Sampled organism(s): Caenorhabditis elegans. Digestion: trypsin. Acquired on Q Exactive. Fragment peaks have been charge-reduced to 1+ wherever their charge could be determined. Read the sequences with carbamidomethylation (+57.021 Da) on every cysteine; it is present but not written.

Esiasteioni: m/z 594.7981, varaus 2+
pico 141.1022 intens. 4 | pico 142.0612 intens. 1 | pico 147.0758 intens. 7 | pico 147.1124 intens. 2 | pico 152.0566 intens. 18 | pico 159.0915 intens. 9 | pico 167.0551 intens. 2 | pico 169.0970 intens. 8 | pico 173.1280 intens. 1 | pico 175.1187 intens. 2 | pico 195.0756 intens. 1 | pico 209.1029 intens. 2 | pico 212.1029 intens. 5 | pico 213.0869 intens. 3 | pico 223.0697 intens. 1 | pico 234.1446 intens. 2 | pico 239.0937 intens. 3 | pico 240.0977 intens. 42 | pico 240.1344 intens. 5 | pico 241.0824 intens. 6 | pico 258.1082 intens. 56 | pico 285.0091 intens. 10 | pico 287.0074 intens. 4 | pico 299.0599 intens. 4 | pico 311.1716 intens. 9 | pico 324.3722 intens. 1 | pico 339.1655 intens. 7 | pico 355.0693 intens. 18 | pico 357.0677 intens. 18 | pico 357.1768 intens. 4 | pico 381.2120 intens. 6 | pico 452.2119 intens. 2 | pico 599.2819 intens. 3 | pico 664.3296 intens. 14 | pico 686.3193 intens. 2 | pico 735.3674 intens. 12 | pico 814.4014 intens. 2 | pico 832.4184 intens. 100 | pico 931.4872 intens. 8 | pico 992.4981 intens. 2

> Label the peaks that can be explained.
- 147.1124: y1
- 234.1446: y2
- 381.2120: y3
- 664.3296: y6
- 735.3674: y7
- 832.4184: y8
- 931.4872: y9
- 258.1082: b2
- 357.1768: b3
- 814.4014: y8-H2O
- 240.0977: b2-H2O
- 241.0824: b2-NH3
- 339.1655: b3-H2O
- 141.1022: internal PA-CO
- 169.0970: internal PA
- 213.0869: internal PD
- 240.1344: internal PAA
- 452.2119: internal PAAPD
- 599.2819: internal PAAPDF

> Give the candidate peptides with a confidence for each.
#1 EQVPAAPDFSK [99%]

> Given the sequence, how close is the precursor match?
theoretical_mz=594.7984; error=-0.5 ppm.

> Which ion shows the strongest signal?
The signal at m/z 832.4184 corresponds to y8, namely the last 8 residues (PAAPDFSK), charge 1+.

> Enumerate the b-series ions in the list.
b2 and b3.